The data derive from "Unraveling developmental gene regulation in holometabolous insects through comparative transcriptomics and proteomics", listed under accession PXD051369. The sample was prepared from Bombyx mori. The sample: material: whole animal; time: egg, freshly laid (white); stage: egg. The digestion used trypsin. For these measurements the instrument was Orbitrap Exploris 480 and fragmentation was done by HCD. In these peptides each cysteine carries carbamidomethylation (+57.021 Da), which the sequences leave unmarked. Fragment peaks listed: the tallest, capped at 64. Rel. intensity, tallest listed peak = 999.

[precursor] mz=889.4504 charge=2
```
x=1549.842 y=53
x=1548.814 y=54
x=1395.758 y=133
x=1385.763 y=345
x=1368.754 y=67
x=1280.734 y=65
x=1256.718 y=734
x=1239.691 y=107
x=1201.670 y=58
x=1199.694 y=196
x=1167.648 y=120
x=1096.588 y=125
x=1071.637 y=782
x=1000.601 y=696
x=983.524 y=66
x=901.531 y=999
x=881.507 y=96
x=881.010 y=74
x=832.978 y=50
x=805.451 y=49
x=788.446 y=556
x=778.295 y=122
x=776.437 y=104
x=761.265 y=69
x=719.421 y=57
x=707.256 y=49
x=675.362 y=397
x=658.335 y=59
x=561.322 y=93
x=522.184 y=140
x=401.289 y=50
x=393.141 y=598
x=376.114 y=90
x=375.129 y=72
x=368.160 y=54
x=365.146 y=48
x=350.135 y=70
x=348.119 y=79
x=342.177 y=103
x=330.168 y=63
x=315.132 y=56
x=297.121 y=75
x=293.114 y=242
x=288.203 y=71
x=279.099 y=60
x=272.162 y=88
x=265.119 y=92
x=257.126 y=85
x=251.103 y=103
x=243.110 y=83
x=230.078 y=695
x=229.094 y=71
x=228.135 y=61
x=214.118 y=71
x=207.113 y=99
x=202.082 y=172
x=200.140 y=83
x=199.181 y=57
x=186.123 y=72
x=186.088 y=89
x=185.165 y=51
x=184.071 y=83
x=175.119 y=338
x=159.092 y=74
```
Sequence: NDYEGQAVIINCLLR
How sure: 99%
Modifications: only the fixed ones
Elemental formula: C76H124N22O25S
Intensity explained: 79%
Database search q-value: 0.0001
Protein: PCI domain-containing protein (101746211, A0A8R2AR52)
Taxon: Bombyx mori
Neutral mass: 1776.886 Da
Assignments: 901.531: y7, 1071.637: y9, 1256.718: y11, 1000.601: y8, 230.078: b2, 393.141: b3, 788.446: y6, 675.362: y5, 1385.763: y12, 175.119: y1, 293.114: internal-YE, 1199.694: y10, 202.082: a2, 522.184: b4, 778.295: b7, 1239.691: y11-NH3, 251.103: internal-DY-CO, 561.322: y4, 265.119: internal-YE-CO, 376.114: b3-NH3, 186.088: internal-GQ, 257.126: internal-GQA, 200.140: internal-IN-CO, 297.121: internal-EGQ-H2O, 375.129: b3-H2O, 288.203: y2, 350.135: internal-YEG, 228.135: internal-IN, 279.099: internal-DY, 658.335: y5-NH3, 315.132: internal-EGQ, 1548.814: y13, 401.289: y3, 365.146: a3